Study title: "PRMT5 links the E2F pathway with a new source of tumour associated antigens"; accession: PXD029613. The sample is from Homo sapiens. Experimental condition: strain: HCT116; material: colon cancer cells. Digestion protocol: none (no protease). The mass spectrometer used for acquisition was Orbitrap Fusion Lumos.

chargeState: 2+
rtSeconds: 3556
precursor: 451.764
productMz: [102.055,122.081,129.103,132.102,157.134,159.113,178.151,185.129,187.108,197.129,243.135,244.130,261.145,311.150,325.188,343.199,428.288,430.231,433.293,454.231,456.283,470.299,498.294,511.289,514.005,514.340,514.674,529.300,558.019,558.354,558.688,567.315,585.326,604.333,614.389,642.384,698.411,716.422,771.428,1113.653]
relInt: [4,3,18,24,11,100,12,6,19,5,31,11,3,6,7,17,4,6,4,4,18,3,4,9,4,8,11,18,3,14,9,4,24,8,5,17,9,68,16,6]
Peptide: SVDKVLEL, moderate, 70%; else DKVSVLEL, very low, 30%
Measured neutral mass: 901.513 Da
Ion assignments under the best match: 102.055 [E immonium], 132.102 [y1], 159.113 [a2], 187.108 [b2], 243.135 [y2-H2O], 244.130 [DK internal], 261.145 [y2], 343.199 [VDK internal], 430.231 [b4], 456.283 [DKVL internal], 470.299 [KVLE internal], 511.289 [b5-H2O], 529.300 [b5], 614.389 [a6], 642.384 [b6], 698.411 [y6-H2O], 716.422 [y6], 771.428 [b7]